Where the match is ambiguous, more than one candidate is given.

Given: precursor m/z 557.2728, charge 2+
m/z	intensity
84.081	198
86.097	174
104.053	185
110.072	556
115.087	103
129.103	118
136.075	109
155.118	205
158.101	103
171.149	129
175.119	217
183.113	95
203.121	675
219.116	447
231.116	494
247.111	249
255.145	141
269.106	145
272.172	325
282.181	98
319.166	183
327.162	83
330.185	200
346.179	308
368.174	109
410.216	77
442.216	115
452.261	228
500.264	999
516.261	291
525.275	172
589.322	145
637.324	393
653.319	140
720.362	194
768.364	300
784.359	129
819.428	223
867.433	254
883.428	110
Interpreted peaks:
- y1, 175.119
- y2, 272.172
- y4, 500.264
- y5, 637.324
- y5²⁺, 319.166
- y6, 784.359
- y7, 883.428
- y7²⁺, 442.216
- b2, 231.116
- b3, 330.185
- y2-NH3, 255.145
- y6-CH4SO, 720.362
- y7-CH4SO, 819.428
- y7-CH4SO²⁺, 410.216
- a2, 203.121
- precursor-CH4SO²⁺, 525.275
- int. VM(+15.99)-CO, 219.116
- int. VM(+15.99), 247.111
- int. VVM(+15.99), 346.179
- imm(M), 104.053
- imm(H), 110.072
Leading candidate: MVVM(+15.99)HPMPR - 80%; MVVMHPM(+15.99)PR - 10%; M(+15.99)VVMHPMPR - 10%
From protein: Multifunctional protein CAD (CAD, P27708)

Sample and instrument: The sample comes from Homo sapiens. The sample: strain: HEK293T; material: cell lysate; genotype: overexpression of Flag-tagged CAD; treatment: HSV-1 infection. Peptides were produced with trypsin as the protease. Fragmentation: HCD; instrument: Q Exactive.